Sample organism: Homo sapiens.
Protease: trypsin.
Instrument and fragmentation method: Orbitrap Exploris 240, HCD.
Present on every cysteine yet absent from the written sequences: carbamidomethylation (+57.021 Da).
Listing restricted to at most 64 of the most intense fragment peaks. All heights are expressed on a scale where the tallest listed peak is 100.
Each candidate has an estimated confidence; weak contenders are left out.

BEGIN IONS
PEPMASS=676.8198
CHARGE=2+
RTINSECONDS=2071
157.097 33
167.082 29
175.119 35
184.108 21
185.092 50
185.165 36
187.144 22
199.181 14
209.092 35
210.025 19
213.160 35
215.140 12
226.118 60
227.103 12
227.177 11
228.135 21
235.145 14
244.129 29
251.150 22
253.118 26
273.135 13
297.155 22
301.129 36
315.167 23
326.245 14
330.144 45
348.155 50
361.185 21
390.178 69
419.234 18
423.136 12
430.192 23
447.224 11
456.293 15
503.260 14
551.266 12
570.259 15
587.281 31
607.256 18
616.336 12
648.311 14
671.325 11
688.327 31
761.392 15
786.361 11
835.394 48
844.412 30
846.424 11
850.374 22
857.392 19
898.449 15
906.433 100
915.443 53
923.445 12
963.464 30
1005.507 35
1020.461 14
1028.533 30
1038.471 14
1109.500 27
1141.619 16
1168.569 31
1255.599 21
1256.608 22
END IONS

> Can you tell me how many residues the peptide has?
It has 11 residues.

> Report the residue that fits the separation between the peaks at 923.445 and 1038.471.
Taking the difference yields 115.026, in agreement with aspartate (D), residue mass 115.027.

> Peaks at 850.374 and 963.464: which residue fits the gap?
The residue mass of leucine or isoleucine (L/I) is 113.084, which matches the gap of 113.090.

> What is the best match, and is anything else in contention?
DKADFCIIHYA
Confidence: 0.99
Runners-up: -

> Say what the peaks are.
[(226.118, "b2-H2O"), (227.103, "b2-NH3"), (244.129, "b2"), (253.118, "y2"), (297.155, "b3-H2O"), (315.167, "b3"), (390.178, "y3"), (423.136, "internal-DFC"), (430.192, "b4"), (503.260, "y4"), (616.336, "y5"), (850.374, "b7"), (923.445, "y7"), (963.464, "b8"), (1020.461, "y8-H2O"), (1038.471, "y8"), (1109.500, "y9")]

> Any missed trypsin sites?
missed=1; after K2.

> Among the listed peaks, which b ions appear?
b2, b3, b4, b7 and b8.

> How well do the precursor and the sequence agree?
The calculated m/z equals 676.8188; accordingly, the error equals +1.5 ppm.